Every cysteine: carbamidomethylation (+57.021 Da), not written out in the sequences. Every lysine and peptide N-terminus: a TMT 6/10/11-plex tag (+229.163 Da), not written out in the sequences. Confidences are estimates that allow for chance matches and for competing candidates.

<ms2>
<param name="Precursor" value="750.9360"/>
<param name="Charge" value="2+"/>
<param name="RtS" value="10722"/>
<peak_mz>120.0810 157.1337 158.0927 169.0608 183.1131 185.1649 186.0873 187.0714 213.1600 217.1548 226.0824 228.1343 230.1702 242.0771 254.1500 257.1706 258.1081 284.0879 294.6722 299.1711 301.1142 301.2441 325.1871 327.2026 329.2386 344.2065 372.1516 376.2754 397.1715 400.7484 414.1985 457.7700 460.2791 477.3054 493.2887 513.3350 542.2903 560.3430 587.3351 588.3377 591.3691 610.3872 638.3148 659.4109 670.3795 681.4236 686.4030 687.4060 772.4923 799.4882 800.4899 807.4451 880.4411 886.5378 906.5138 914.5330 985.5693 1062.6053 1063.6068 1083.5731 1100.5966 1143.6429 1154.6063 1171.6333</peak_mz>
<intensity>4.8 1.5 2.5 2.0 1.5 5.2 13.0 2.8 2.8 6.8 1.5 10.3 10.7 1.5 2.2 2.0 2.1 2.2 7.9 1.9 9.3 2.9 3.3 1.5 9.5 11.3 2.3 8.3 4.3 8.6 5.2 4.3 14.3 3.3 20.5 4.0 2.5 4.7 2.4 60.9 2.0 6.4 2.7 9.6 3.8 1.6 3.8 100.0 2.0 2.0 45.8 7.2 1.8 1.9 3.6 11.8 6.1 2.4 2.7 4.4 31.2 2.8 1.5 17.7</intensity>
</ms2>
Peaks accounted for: 217.1548 = y2, 587.3351 = y6, 329.2386 = b1, 460.2791 = b2, 588.3377 = b3, 687.4060 = b4, 800.4899 = b5, 914.5330 = b6, 985.5693 = b7, 1100.5966 = b8, 1171.6333 = b9, 670.3795 = b4-NH3, 1083.5731 = b8-NH3, 1154.6063 = b9-NH3, 301.2441 = a1, 560.3430 = a3, 659.4109 = a4, 772.4923 = a5, 886.5378 = a6, 1143.6429 = a9, 158.0927 = int NA-CO, 185.1649 = int VL-CO, 186.0873 = int NA, 187.0714 = int AD, 213.1600 = int VL, 228.1343 = int QV, 258.1081 = int ADA, 299.1711 = int LNA, 301.1142 = int NAD, 327.2026 = int VLN, 372.1516 = int NADA, 414.1985 = int LNAD, 230.1702 = intact tag
Plausible peptides:
- VMQVLNADAIVV - very strong, 99%
PTMs: only the fixed ones
Precursor mass error: -0.7 ppm
Intensity explained: 75%
Protein's organism: Homo sapiens
Termini: one end was not made by the enzyme
Order not shown by the fragments: none

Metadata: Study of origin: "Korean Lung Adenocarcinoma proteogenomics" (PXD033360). Species: Homo sapiens. Sample details: material: lung tissue; clinical group: never-smoker lung adenocarcinoma without EGFR or ALK alteration; extract: tryptic peptides, high-pH reversed-phase fraction, global proteome; fraction: 9. The digest was prepared with trypsin. Tandem mass spectra were obtained on Q Exactive by means of HCD fragmentation.